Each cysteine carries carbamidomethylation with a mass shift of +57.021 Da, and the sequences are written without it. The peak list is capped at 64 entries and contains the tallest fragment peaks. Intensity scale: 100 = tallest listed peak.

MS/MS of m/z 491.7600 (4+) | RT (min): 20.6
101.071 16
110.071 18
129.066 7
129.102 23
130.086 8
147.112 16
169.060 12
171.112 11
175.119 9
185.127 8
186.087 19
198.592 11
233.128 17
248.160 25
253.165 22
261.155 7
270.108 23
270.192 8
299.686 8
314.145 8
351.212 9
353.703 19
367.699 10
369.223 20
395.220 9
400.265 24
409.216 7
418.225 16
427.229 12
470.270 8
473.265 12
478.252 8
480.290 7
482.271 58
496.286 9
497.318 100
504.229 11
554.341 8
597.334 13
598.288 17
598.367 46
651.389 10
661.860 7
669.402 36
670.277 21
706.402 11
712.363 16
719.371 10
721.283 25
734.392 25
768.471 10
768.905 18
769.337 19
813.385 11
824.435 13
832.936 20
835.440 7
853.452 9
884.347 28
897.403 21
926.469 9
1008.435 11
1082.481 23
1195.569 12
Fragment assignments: 147.112 y1 | 400.265 y3 | 497.318 y4 | 598.367 y5 | 299.686 y5(2+) | 669.402 y6 | 768.471 y7 | 661.860 y12(2+) | 719.371 y13(2+) | 768.905 y14(2+) | 832.936 y15(2+) | 171.112 b2 | 427.229 b4 | 926.469 b8 | 1195.569 b11 | 598.288 b11(2+) | 129.102 y1-H2O | 130.086 y1-NH3 | 480.290 y4-NH3 | 651.389 y6-H2O | 409.216 b4-H2O | 270.108 internal PGD | 314.145 internal GQQ | 351.212 internal PPR | 101.071 imm Q
Sequences that fit:
1) IGQQVDREPGDVATPPRK selected as M+1 (90%)
Molecular formula: C83H139N27O28 | Monoisotopic mass: 1962.0283 Da | Bond coverage: 12 of 17 | Measured neutral mass: 1963.011 Da (M+1 peak) | Residues the ladder does not order: I1-G2, R7-E8, P9-D11, P16-R17

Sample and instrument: Taxon: Homo sapiens. Experimental condition: strain: HEK293; material: cells; extract: total proteome; method: SILAC labelling; fraction: 04. Enzymatic digestion was performed using trypsin. These are HCD spectra.